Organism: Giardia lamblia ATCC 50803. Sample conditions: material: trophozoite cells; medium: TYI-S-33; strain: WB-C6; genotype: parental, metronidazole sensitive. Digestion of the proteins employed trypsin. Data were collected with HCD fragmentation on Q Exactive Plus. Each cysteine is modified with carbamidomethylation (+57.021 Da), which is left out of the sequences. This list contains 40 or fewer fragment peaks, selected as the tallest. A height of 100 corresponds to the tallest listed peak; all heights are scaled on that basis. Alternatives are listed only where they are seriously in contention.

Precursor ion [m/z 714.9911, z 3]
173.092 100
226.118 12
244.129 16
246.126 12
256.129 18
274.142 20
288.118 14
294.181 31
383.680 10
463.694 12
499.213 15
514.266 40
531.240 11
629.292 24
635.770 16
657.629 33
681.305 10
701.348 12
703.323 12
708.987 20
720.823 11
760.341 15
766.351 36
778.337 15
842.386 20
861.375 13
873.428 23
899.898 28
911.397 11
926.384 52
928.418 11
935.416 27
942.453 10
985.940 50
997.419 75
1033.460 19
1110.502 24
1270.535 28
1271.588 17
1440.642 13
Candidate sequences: {"TATADKDGICIACHDGYFK": "99%"}
Modifications: only the fixed ones
Calculated mass: 2141.9510 Da
Matched intensity: 88%
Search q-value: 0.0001
Order not fixed by the main ion series: G16-Y17, F18-K19
Ions assigned: b2 (173.092); internal DK (244.129); b3-H2O (256.129); b3 (274.142); internal TAD (288.118); y2 (294.181); y6^2+ (383.680); y7^2+ (463.694); y8^2+ (499.213); y4 (514.266); y5 (629.292); y10^2+ (635.770); y17^3+ (657.629); y18^3+ (681.305); b7 (703.323); precursor-H2O^3+ (708.987); y12^2+ (720.823); b8 (760.341); y6 (766.351); y13^2+ (778.337); y14^2+ (842.386); b9 (873.428); y15^2+ (899.898); y7 (926.384); y16^2+ (935.416); y17^2+ (985.940); y8 (997.419); b10 (1033.460); y9 (1110.502); y10 (1270.535); y12 (1440.642)